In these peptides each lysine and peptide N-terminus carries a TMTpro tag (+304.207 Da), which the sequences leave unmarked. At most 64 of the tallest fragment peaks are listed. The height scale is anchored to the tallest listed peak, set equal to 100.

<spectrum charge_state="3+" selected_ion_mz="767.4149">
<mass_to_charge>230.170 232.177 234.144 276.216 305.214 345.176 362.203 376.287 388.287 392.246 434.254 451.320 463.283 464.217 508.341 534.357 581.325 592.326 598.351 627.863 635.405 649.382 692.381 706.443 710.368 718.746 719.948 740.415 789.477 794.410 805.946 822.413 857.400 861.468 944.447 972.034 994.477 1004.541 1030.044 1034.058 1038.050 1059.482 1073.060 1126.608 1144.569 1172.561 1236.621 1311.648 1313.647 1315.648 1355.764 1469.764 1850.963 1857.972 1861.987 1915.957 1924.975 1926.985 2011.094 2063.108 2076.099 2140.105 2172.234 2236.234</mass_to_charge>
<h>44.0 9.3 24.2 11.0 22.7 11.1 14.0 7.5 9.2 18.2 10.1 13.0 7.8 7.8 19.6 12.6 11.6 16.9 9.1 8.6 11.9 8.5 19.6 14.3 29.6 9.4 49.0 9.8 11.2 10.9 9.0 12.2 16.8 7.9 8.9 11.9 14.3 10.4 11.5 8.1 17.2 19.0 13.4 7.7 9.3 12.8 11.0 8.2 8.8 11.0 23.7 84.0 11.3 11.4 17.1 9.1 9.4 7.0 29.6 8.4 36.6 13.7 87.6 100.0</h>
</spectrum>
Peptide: SAETEKEM(ox)ATM(ox)K (probable)
Modifications: oxidation on M8 and oxidation on M11 | Mass error: +0.3 ppm | Measured neutral mass: 2299.223 Da
Annotated peaks:
305.214: cleaved tag
392.246: b1
451.320: y1
463.283: b2
534.357: y2-CH4SO
581.325: y2-NH3
592.326: b3
598.351: y2
627.863: b6++
635.405: y3-CH4SO
692.381: b7++
706.443: y4-CH4SO
822.413: b5

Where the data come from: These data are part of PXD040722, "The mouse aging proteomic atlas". Derived from Mus musculus. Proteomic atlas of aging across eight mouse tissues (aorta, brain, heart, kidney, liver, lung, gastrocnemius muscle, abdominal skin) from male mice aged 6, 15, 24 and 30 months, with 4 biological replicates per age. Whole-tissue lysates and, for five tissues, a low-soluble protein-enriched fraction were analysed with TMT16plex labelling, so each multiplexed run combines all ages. Sample details: strain: C57BL/6J; genotype: wild type; mixed in run: ages 6, 15, 24 and 30 months. Proteins were subjected to digestion with trypsin. The mass spectrometer used for acquisition was Orbitrap Fusion Lumos.